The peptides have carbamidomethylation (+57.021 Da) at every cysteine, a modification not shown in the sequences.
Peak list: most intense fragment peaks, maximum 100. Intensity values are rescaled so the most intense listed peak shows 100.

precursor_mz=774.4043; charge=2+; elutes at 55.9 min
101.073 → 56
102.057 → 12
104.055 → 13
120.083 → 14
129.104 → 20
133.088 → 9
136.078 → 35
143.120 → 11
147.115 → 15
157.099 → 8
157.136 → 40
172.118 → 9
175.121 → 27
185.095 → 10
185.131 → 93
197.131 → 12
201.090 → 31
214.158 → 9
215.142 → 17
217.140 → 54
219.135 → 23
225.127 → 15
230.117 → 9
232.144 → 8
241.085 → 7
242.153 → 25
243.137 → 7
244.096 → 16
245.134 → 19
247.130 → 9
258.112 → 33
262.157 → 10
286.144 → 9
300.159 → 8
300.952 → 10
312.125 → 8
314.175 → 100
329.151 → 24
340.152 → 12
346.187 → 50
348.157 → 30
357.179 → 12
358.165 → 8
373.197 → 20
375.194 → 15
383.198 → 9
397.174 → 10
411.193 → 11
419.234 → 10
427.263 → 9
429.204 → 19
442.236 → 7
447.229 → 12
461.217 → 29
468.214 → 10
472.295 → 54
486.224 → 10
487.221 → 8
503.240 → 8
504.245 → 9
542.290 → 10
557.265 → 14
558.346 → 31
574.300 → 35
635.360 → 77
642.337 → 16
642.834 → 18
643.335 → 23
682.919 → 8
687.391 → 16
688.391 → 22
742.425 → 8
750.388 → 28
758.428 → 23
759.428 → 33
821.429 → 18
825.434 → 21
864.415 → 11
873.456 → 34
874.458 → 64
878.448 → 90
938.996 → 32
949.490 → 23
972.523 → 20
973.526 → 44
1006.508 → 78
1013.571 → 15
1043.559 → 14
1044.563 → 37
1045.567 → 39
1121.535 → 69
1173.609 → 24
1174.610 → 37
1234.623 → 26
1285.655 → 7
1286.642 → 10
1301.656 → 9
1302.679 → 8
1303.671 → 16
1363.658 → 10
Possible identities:
1. IAELDGAGADYPLSR (confidence 0.99)
Molecular formula: C67H106N18O24 | Share of listed intensity explained: 38% | Backbone bonds with an ion: 12 of 14 | Precursor neutral mass: 1546.794 Da
Fragment ions: 102.057 = immonium E | 136.078 = immonium Y | 157.136 = a2 | 175.121 = y1 | 185.131 = b2 | 244.096 = DGA internal | 262.157 = y2 | 286.144 = LDG internal | 314.175 = b3 | 357.179 = LDGA internal | 358.165 = ELD internal | 427.263 = b4 | 429.204 = AELD internal | 472.295 = y4 | 542.290 = b5 | 635.360 = y5 | 750.388 = y6 | 821.429 = y7 | 878.448 = y8 | 949.490 = y9 | 1006.508 = y10 | 1121.535 = y11 | 1234.623 = y12 | 1286.642 = b13 | 1363.658 = y13

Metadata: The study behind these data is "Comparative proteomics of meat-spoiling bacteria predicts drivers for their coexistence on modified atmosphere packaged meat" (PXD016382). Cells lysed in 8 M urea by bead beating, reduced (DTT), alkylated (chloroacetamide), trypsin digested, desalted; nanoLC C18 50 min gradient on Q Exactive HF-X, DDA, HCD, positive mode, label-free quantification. Recorded for this sample: material: bacterial cells; medium: meat simulation medium; time: exponential growth phase. The proteins were cleaved with trypsin. Spectra were acquired by HCD fragmentation; the instrument was Q Exactive HF-X.